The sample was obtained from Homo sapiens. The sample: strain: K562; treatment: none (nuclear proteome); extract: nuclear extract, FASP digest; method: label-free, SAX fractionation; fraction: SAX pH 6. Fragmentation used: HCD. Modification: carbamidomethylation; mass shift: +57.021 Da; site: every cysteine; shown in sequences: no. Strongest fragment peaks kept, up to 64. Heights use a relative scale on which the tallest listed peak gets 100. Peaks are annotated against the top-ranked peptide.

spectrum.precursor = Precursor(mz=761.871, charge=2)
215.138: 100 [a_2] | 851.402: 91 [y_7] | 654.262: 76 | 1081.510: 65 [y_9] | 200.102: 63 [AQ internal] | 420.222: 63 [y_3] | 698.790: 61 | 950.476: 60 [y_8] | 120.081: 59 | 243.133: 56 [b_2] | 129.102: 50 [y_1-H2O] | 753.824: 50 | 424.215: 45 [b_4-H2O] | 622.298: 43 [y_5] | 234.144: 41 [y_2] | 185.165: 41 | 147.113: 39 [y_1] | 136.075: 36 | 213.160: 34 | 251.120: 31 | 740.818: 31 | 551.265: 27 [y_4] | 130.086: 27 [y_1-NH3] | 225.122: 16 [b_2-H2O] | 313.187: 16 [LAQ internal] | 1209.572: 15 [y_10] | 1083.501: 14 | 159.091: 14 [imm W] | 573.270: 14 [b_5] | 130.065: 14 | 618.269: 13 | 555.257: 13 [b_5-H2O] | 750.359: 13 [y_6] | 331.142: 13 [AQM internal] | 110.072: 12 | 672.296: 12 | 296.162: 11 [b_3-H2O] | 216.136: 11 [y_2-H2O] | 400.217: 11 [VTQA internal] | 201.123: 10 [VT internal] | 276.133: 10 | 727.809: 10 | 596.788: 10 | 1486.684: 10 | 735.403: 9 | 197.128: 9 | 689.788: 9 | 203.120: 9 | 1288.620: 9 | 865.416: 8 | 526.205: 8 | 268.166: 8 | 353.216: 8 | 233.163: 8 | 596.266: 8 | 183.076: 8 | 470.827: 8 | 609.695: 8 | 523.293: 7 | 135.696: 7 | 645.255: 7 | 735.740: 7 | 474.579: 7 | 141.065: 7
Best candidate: ELAQMVTQAMWSK
Assignment confidence: 0.99
Close rivals: n/a
Modified residues: none | Molecular formula: C66H107N17O20S2 | Calculated monoisotopic mass: 1521.7320 Da | Neutral mass: 1521.727 Da | Residues the ladder does not order: E1-L2